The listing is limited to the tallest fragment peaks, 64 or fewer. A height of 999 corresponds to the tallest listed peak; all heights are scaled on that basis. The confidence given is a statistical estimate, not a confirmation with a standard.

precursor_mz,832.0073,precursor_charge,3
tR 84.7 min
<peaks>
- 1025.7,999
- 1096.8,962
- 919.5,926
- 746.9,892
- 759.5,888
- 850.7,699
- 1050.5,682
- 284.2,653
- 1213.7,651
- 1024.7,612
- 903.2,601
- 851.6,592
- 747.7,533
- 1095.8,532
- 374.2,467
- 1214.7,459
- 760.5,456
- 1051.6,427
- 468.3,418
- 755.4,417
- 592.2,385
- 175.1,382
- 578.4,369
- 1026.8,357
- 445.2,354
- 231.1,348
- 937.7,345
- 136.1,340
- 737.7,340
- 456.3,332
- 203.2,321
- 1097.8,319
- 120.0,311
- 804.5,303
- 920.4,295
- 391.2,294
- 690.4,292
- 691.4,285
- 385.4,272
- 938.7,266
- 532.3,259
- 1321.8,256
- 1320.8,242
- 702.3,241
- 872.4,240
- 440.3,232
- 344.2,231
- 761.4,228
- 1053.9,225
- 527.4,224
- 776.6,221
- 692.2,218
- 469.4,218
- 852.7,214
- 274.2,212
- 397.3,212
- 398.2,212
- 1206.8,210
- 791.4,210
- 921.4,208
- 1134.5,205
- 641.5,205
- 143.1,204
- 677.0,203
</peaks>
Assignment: GEC[Carbamidomethyl]DDLPEM[Oxidation]AFYMC[Carbamidomethyl]GGLEEVR
Confidence: high
Runners-up: nothing close
PTMs: carbamidomethylation on C3, oxidation on M9 and carbamidomethylation on C14; Matched intensity: 32%; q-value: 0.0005; Protein: ATP synthase subunit beta (ATPB, A0A125YYY5); Position in protein: 526-546; Organism: Toxoplasma gondii; Observed mass: 2493.000 Da; Residues whose order the peaks leave open: G1-L6, P7-A10, G16-L17
Assignments: y8 = 919.5, y7 = 759.5, y9 = 1050.5, y10 = 1213.7, y15(2+) = 903.2, y10 M+1 = 1214.7, y7 M+1 = 760.5, y9 M+1 = 1051.6, y1 = 175.1, immonium Y = 136.1, immonium F = 120.0, y8 M+1 = 920.4, b6 = 690.4, y4 = 532.3, y6 = 702.3, y2 = 274.2, b10 = 1134.5, b11(2+) = 641.5

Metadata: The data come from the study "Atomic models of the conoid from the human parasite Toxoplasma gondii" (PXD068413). Material from Toxoplasma gondii was analysed. Digested with trypsin. Instrument | Orbitrap Eclipse. Fragment m/z values are accurate only to about 0.5.